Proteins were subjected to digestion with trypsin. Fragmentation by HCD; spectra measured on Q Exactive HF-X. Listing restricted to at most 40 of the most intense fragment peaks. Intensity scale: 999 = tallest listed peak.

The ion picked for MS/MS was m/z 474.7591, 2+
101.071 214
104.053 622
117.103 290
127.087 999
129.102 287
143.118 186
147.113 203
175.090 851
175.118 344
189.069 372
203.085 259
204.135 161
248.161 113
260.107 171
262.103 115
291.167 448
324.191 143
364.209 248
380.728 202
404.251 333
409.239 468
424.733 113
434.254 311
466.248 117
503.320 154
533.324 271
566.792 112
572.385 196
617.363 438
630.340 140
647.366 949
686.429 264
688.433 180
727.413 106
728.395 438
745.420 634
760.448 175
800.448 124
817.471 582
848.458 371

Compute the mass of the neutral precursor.
It is 947.504 Da, since (m/z − 1.00728) × 2 gives that value.

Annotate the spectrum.
y1 +R = 175.118, y3 +MK = 434.254, y4 +V = 533.324, y5 +N = 647.366, y5²⁺ = 324.191, y6 +I = 760.448, y6²⁺ = 380.728, y7 +G = 817.471, y7²⁺ = 409.239, b2 +MG = 189.069, y5-NH3 = 630.340, y7-NH3 = 800.448, precursor-NH3²⁺ = 466.248, imm(M) = 104.053

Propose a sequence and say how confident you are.
1. MGINVMKR | 99%

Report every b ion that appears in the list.
b2.

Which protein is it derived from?
Fatty acid-binding protein, intestinal (Fabp2, P55050), residues 22 to 29.